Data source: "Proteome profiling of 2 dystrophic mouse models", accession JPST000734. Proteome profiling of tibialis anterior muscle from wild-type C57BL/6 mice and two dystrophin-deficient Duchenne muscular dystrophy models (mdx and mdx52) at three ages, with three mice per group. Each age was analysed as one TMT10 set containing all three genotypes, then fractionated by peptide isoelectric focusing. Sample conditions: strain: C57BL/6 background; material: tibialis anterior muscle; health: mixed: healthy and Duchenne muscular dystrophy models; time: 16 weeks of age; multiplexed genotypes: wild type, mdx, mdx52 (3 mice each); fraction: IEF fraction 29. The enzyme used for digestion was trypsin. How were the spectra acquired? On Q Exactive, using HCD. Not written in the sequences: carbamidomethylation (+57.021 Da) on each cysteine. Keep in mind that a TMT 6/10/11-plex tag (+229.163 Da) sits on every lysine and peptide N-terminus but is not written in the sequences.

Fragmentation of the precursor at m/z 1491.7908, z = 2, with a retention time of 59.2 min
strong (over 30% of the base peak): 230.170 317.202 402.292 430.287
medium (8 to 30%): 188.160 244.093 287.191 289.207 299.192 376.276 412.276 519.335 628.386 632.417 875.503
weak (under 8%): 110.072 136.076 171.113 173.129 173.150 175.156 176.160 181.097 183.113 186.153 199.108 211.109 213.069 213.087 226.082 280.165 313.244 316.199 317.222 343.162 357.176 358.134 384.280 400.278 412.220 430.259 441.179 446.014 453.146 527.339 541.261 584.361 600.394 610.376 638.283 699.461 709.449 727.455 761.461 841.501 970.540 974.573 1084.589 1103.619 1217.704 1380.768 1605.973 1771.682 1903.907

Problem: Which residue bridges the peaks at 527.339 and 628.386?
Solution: The gap equals 101.047 and corresponds to threonine (T), which has a residue mass of 101.048.

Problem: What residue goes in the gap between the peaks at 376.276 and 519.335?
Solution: Measured gap 143.059 versus residue mass 143.058: a match to glutamate (E) with methylation.

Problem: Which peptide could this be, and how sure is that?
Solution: SIPTVNENLENYYLEVNELE[Methyl]K
Estimated confidence: 0.90

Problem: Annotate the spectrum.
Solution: [(317.202, "b1"), (230.170, "cleaved tag"), (430.287, "b2"), (402.292, "a2"), (289.207, "a1"), (376.276, "y1"), (628.386, "b4"), (875.503, "y5"), (632.417, "y3"), (244.093, "int(NE)"), (519.335, "y2"), (412.276, "b2-18"), (181.097, "int(PT-18)"), (136.076, "imm Y"), (727.455, "b5"), (699.461, "a5"), (610.376, "b4-18"), (171.113, "int(PT-28)"), (974.573, "y6"), (226.082, "int(NE-18)"), (343.162, "int(VNE)"), (761.461, "y4"), (709.449, "b5-18"), (1084.589, "b8"), (600.394, "a4"), (970.540, "b7"), (841.501, "b6"), (199.108, "int(PT)"), (541.261, "int(PTVNE)"), (441.179, "int(NYY)"), (1103.619, "y7"), (527.339, "b3"), (357.176, "int(ENL)"), (412.220, "int(PTVN)"), (358.134, "int(NEN)")]

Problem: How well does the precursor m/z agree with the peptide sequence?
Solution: theoretical_mz=1491.7892; error=+1.0 ppm.

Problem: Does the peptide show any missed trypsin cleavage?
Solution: No missed cleavages.

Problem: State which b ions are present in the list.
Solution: b1, b2, b3, b4, b5, b6, b7 and b8.